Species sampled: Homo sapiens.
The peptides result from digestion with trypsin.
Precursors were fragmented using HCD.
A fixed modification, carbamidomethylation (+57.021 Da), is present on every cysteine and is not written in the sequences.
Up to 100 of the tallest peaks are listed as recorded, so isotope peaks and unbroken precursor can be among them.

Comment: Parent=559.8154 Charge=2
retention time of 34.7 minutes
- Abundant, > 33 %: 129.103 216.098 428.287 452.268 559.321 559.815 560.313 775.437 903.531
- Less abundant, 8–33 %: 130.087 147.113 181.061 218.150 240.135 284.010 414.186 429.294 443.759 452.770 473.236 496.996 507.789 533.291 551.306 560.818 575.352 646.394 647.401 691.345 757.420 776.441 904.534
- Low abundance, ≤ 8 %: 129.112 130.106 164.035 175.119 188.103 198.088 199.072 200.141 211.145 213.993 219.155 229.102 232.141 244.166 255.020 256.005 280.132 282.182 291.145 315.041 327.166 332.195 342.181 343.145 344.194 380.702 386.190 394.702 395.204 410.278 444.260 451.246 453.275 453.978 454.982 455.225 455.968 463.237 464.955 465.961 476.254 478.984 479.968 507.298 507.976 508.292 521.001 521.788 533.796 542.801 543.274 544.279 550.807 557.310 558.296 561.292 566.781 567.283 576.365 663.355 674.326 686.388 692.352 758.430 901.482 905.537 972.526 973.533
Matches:
* SQKEAFPLAK 99%
Modified residues: none
Monoisotopic mass: 1117.6132 Da
Backbone bonds with an ion: 8 of 9
Protein match: DNA-binding protein RFX5 (RFX5, P48382)
Position in protein: 573-582
Organism: Homo sapiens
Observed mass: 1117.616 Da
Marked peaks:
- y1-18, 129.103
- y1-17, 130.087
- y1-18 M+1, 130.106
- y1, 147.113
- a2, 188.103
- b2-18, 198.088
- b2-17, 199.072
- y2-18, 200.141
- internal PL, 211.145
- b2, 216.098
- y2, 218.150
- y2 M+1, 219.155
- internal PLA, 282.182
- b3-17, 327.166
- b3, 344.194
- b7-17(2+), 386.190
- b7(2+), 394.702
- b7(2+) M+1, 395.204
- y4-18, 410.278
- y4, 428.287
- y4 M+1, 429.294
- y8-17(2+), 443.759
- y8-17(2+) M+1, 444.260
- b8(2+), 451.246
- y8(2+), 452.268
- y8(2+) M+1, 452.770
- y8(2+) M+2, 453.275
- b4-18, 455.225
- b4, 473.236
- internal KEAF, 476.254
- y9-18(2+), 507.298
- y9-17(2+), 507.789
- y9-17(2+) M+1, 508.292
- b5, 544.279
- prec-18(2+), 550.807
- prec-17(2+), 551.306
- prec(2+), 559.815
- prec(2+) M+1, 560.313
- prec(2+) M+2, 560.818
- y5, 575.352
- y6, 646.394
- y6 M+1, 647.401
- b6, 691.345
- b6 M+1, 692.352
- y7-18, 757.420
- y7-18 M+1, 758.430
- y7, 775.437
- y7 M+1, 776.441
- b8, 901.482
- y8, 903.531
- y8 M+1, 904.534
- y8 M+2, 905.537
- b9, 972.526
- b9 M+1, 973.533